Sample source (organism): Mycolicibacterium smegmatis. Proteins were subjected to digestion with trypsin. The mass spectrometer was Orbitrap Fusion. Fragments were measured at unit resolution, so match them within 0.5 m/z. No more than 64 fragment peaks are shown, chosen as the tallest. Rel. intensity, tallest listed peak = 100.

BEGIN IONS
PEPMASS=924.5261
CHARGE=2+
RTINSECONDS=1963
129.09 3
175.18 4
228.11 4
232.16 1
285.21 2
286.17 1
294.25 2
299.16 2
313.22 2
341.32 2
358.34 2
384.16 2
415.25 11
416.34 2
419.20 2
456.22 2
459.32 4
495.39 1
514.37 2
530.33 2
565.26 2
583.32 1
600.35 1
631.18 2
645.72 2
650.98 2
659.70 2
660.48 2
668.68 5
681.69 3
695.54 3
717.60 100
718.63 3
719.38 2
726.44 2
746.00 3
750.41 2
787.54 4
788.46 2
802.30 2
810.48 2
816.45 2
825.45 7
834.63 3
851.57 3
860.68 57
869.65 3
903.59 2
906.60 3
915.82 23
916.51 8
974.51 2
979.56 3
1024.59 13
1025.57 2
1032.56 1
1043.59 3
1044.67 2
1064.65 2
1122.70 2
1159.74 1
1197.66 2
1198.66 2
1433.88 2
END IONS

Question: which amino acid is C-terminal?
Lysine (K)

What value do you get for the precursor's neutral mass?
That works out to 1847.038 Da: (m/z − 1.00728) × 2.

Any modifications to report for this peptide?
No, none.

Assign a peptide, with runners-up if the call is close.
#1 AGVIATSLRPRPVDGPGGK | 0.99

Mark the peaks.
228.11 (b3), 313.22 (a4), 415.25 (y5), 416.34 (y5 M+1), 695.54 (b8-H2O), 717.60 (b14²⁺), 726.44 (y8), 860.68 (y17²⁺), 869.65 (b9), 915.82 (prec-H2O²⁺), 916.51 (prec-NH3²⁺), 979.56 (y10), 1122.70 (b11), 1433.88 (b14)

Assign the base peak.
The peak at m/z 717.60 is b14²⁺: the first 14 residues (AGVIATSLRPRPVD), charge 2+.

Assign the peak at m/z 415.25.
The ion y5 accounts for m/z 415.25: the last 5 residues (GPGGK), charge 1+.